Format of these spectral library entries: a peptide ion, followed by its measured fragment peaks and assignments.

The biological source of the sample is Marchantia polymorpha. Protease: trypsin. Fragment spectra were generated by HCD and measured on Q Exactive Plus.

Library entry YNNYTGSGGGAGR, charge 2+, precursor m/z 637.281
101.07 ... 0.16, 104.94 ... 0.08, 118.51 ... 0.10, 129.10 ... 0.55, 136.08 ... 0.92 immonium Y, 147.45 ... 0.09, 167.85 ... 0.09, 175.12 ... 0.33 y1,
210.66 ... 0.09, 229.09 ... 0.11 internal-NN, 233.09 ... 0.13, 248.83 ... 0.09, 250.12 ... 0.22 a2, 266.59 ... 0.09, 266.68 ... 0.08, 278.11 ... 0.62 b2,
321.15 ... 0.14, 338.18 ... 0.75, 392.16 ... 0.27 b3, 474.24 ... 0.18 y6, 490.78 ... 0.10, 557.19 ... 0.10, 561.27 ... 0.12 y7, 618.30 ... 0.70 y8,
619.32 ... 0.17, 620.31 ... 0.16, 716.37 ... 0.25, 719.34 ... 1.00 y9, 882.40 ... 0.22 y10, 996.45 ... 0.35 y11, 1094.41 ... 0.12
Certainty: confident

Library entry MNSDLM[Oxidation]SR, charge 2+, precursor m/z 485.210
101.07 ... 0.20, 102.06 ... 0.11, 104.05 ... 1.00 immonium M, 120.08 ... 0.13, 129.10 ... 0.56, 130.09 ... 0.14, 132.08 ... 0.13, 147.11 ... 0.23,
149.02 ... 0.15, 169.06 ... 0.11, 175.12 ... 0.26 y1, 183.15 ... 0.18, 201.07 ... 0.24, 204.13 ... 0.16, 211.14 ... 0.21, 229.06 ... 0.16 b2-NH3,
240.13 ... 0.10, 243.11 ... 0.15, 244.16 ... 0.26, 246.09 ... 0.16 b2, 257.16 ... 0.12, 258.15 ... 0.24, 262.15 ... 0.12 y2, 275.17 ... 0.35,
282.14 ... 0.19, 339.20 ... 0.31, 409.19 ... 0.13 y3, 458.27 ... 0.21 y4-CH4SO, 500.24 ... 0.13, 522.27 ... 0.23 y4, 629.36 ... 0.13, 637.29 ... 0.15 y5,
660.33 ... 0.40 y6-CH4SO, 724.33 ... 0.53 y6, 728.43 ... 0.12, 757.35 ... 0.12, 759.34 ... 0.15, 774.37 ... 0.29 y7-CH4SO, 821.34 ... 0.15 y7-NH3, 838.36 ... 0.28 y7
Certainty: confident

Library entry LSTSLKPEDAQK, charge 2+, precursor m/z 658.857
101.07 ... 0.12 immonium Q, 129.10 ... 0.54 y1-H2O, 130.09 ... 0.15 y1-NH3, 147.11 ... 0.41 y1, 173.13 ... 0.11 a2, 175.12 ... 0.12, 201.12 ... 0.17 b2, 213.16 ... 0.10,
240.13 ... 0.06, 242.19 ... 0.12 internal-LK, 258.14 ... 0.06 y2-NH3, 260.20 ... 0.31, 284.16 ... 0.14 b3-H2O, 300.16 ... 0.13, 328.19 ... 0.31, 331.23 ... 0.21,
346.21 ... 0.19 y3, 353.18 ... 0.07, 371.19 ... 0.22 b4-H2O, 371.23 ... 0.08, 389.20 ... 0.07 b4, 399.22 ... 1.00, 413.24 ... 0.15, 446.26 ... 0.23,
461.24 ... 0.06 y4, 466.27 ... 0.07, 474.29 ... 0.08, 484.32 ... 0.15, 508.28 ... 0.09 y9²⁺, 512.31 ... 0.31, 558.80 ... 0.23 y10²⁺, 602.32 ... 0.24 y11²⁺,
649.85 ... 0.14 prec-H2O²⁺, 687.33 ... 0.72 y6, 815.42 ... 0.29 y7, 928.51 ... 0.12 y8, 971.51 ... 0.13 b9, 1015.54 ... 0.12 y9, 1042.54 ... 0.08 b10, 1116.59 ... 0.08 y10
Certainty: confident